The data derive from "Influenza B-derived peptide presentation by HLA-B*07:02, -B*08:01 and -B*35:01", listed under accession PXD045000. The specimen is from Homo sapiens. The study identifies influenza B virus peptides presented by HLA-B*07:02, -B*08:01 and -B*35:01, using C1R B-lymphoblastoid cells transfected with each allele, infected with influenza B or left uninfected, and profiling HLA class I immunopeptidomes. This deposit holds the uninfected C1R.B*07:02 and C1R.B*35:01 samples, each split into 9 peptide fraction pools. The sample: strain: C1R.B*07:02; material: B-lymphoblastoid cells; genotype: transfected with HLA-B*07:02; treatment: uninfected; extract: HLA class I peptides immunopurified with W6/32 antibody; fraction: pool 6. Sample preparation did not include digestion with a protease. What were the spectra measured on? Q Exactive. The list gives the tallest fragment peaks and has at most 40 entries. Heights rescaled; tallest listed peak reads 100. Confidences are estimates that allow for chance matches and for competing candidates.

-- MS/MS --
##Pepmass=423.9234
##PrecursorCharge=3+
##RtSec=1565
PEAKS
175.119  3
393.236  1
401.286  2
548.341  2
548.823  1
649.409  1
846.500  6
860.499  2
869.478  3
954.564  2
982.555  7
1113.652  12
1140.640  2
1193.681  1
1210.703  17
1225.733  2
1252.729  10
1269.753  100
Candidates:
#1 RPRPNTFIIR (prob. 99%)
Modifications: none
Molecular formula: C57H96N20O13
Precursor error: +1.4 ppm
Matched intensity: 76%
Protein match: RAC-alpha serine/threonine-protein kinase (AKT1, P31749)
Protein positions: 67-76
Order not fixed by the main ion series: P2-R3, P4-N5, T6-F7
Marked peaks:
1269.753 → precursor
1113.652 → y9
982.555 → b8
175.119 → y1
869.478 → b7
954.564 → a8
401.286 → y3
860.499 → y7
393.236 → b3-NH3
649.409 → y5